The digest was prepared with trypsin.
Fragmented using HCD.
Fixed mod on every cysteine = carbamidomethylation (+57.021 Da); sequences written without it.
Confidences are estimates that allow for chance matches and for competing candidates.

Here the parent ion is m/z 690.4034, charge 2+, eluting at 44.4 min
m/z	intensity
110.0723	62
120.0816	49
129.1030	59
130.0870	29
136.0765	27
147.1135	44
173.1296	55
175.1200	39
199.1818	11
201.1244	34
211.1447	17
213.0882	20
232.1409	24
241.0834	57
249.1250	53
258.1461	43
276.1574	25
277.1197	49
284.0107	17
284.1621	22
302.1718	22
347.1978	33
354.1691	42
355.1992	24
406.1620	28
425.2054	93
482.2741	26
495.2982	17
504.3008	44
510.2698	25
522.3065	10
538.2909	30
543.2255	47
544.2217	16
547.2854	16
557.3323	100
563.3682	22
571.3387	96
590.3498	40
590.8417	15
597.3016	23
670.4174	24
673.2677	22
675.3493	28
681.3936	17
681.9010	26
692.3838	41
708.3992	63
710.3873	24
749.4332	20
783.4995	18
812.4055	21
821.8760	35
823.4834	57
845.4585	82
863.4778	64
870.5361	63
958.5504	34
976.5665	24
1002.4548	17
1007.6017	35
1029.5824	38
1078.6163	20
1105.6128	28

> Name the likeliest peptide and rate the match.
SLTAHSLLPLAEK
Certainty: almost certain
Competing matches: none

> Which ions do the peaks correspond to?
y(1) (147.1135), y(2) (276.1574), y(3) (347.1978), y(5) (557.3323), y(6) (670.4174), y(7) (783.4995), y(8) (870.5361), y(9) (1007.6017), y(9) 2+ (504.3008), y(11) 2+ (590.3498), b(2) (201.1244), b(3) (302.1718), b(5) (510.2698), b(6) (597.3016), b(7) (710.3873), y(1)-H2O (129.1030), y(1)-NH3 (130.0870), y(2)-H2O (258.1461), y(9)-H2O 2+ (495.2982), b(3)-H2O (284.1621), b(4)-H2O (355.1992), b(7)-H2O (692.3838), a(2) (173.1296), a(5) (482.2741), precursor-H2O 2+ (681.3936), int LP (211.1447), H immonium (110.0723), precursor-H2O 2+ isotope (681.9010)

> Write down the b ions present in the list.
b2, b3, b5, b6 and b7.